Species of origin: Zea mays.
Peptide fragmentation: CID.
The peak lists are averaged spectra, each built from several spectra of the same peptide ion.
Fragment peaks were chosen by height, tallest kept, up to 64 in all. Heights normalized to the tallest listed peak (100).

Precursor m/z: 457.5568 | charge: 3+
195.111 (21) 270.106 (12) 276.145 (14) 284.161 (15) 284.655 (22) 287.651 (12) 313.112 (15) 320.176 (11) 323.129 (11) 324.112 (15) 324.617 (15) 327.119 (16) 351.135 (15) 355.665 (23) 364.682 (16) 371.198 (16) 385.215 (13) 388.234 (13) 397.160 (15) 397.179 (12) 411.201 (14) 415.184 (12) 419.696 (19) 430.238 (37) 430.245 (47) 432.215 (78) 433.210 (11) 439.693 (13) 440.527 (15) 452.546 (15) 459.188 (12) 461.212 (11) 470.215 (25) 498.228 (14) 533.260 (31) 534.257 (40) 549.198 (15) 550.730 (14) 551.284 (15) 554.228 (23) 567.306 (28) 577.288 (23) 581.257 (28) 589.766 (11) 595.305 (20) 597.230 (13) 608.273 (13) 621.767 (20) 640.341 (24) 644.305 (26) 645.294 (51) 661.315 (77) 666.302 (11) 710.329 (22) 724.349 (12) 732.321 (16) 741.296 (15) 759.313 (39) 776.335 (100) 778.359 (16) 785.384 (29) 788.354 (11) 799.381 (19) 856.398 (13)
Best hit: RPFGHDQTQER, almost certain, 99%
Share of listed intensity explained: 44%
Cleavages seen: 5 of 10
Order not shown by the fragments: R1-H5, E10-R11
Explained peaks: 776.335 (y6+) | 432.215 (y3+) | 661.315 (y5+) | 534.257 (b9++) | 759.313 (y6-NH3+) | 533.260 (y4+) | 567.306 (a5+) | 644.305 (y5-NH3+) | 470.215 (b8++) | 355.665 (b6++) | 577.288 (b5-H2O+) | 554.228 (int(PFGHD)) | 710.329 (b6+) | 595.305 (b5+) | 419.696 (b7++) | 550.730 (y9-NH3++) | 415.184 (y3-NH3+) | 461.212 (b8-H2O++) | 589.766 (b10-H2O++)